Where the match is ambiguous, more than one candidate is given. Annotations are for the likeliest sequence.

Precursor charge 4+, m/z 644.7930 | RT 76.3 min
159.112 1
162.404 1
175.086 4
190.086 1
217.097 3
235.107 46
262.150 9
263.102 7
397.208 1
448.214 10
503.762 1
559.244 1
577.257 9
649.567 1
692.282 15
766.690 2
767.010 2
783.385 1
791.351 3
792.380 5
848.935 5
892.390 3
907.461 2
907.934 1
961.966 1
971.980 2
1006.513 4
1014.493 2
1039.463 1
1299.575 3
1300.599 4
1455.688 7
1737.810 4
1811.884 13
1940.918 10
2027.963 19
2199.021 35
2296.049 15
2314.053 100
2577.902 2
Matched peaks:
a2+ 235.107
y2+ 262.150
b2+ 263.102
y4+ 448.214
y5-H2O+ 559.244
y5+ 577.257
y6+ 692.282
y13-H2O++ 783.385
y7+ 791.351
y14++ 848.935
y8+ 892.390
y16-H2O++ 961.966
y17++ 1014.493
y9+ 1039.463
y11+ 1299.575
y12+ 1455.688
y15+ 1811.884
y16+ 1940.918
y17+ 2027.963
y19+ 2199.021
y20-H2O+ 2296.049
y20+ 2314.053
Proposed peptide: DFDGNSEDLKRPYFTVDEGESR [high, 99%]
Formula: C110H162N30O42
Precursor mass error: -1.3 ppm
Intensity explained: 88%
Observed mass: 2575.143 Da
Order taken from the database: D1-F2, G4-N5, L9-K10, P12-Y13, G19-E20, S21-R22

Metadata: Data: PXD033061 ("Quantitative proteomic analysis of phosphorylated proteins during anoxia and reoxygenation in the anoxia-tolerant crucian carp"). The sample is from Carassius carassius. Experimental condition: material: brain; extract: phosphopeptides (TiO2 enrichment). Digestion enzyme: trypsin. Data were collected on Q Exactive.